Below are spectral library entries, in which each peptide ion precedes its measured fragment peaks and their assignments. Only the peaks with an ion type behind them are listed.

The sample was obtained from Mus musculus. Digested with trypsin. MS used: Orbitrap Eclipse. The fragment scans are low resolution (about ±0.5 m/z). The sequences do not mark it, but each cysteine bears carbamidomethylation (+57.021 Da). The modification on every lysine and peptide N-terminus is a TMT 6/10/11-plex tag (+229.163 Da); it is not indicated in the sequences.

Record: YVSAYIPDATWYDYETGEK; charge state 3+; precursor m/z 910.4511
• 813.39 <100> "b5"
• 926.51 <72> "b6"
• 650.41 <46> "b4"
• 814.48 <45> "b5 isotope"
• 927.49 <42> "b6 isotope"
• 562.34 <37> "y3"
• 663.41 <36> "y4"
• 376.31 <31> "y1"
• 1070.59 <23> "y7"
• 579.37 <18> "b3"
• 792.38 <17> "y5"
• 651.42 <16> "b4 isotope"
• 955.51 <16> "y6"
• 785.41 <16> "a5"
• 1233.58 <15> "y8"
• 492.36 <14> "b2"
• 393.24 <14> "b1"
• 664.43 <13> "y4 isotope"
• 505.26 <12> "y2"
• 1071.52 <11> "y7 isotope"
• 1234.53 <11> "y8 isotope"
• 793.56 <11> "y5 isotope"
• 956.45 <9> "y6 isotope"
• 563.43 <9> "y3 isotope"
• 622.40 <8> "a4"
• 377.27 <8> "y1 isotope"
• 898.49 <8> "a6"
• 1138.61 <7> "b8"
• 632.39 <7> "b4-H2O"
• 1292.66 <6> "b10-H2O"
• 580.40 <5> "b3 isotope"
• 365.31 <5> "a1"
• 1311.65 <5> "b10 isotope"
• 1310.70 <5> "b10"
• 1139.56 <5> "b8 isotope"
• 1209.56 <4> "b9"
• 394.22 <4> "b1 isotope"
• 506.35 <4> "y2 isotope"
• 493.31 <4> "b2 isotope"
Match confidence: firm

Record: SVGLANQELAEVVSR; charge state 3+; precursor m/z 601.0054
• 586.39 <100> "b4"
• 657.44 <68> "b5"
• 660.35 <67> "y6"
• 773.39 <55> "y7"
• 473.24 <51> "b3"
• 589.35 <34> "y5"
• 902.53 <28> "y8"
• 774.39 <26> "y7 isotope"
• 460.29 <25> "y4"
• 771.44 <25> "b6"
• 587.45 <21> "b4 isotope"
• 450.43 <20> "b7²⁺"
• 558.37 <20> "a4"
• 661.53 <19> "y6 isotope"
• 1028.55 <14> "b8"
• 514.92 <12> "b8²⁺"
• 262.16 <12> "y2"
• 658.56 <12> "b5 isotope"
• 903.46 <12> "y8 isotope"
• 361.23 <12> "y3"
• 416.28 <10> "b2"
• 474.31 <10> "b3 isotope"
• 317.23 <8> "b1"
• 590.48 <8> "y5 isotope"
• 1030.63 <8> "y9"
• 772.40 <8> "b6 isotope"
• 899.49 <7> "b7"
• 1013.52 <7> "y9-NH3"
• 245.10 <6> "y2-NH3"
• 344.17 <6> "y3-NH3"
• 884.48 <5> "y8-H2O"
• 1029.48 <4> "b8 isotope"
• 642.36 <4> "y6-H2O"
• 388.31 <4> "a2"
• 1144.59 <3> "y10"
• 900.53 <3> "b7 isotope"
Match confidence: firm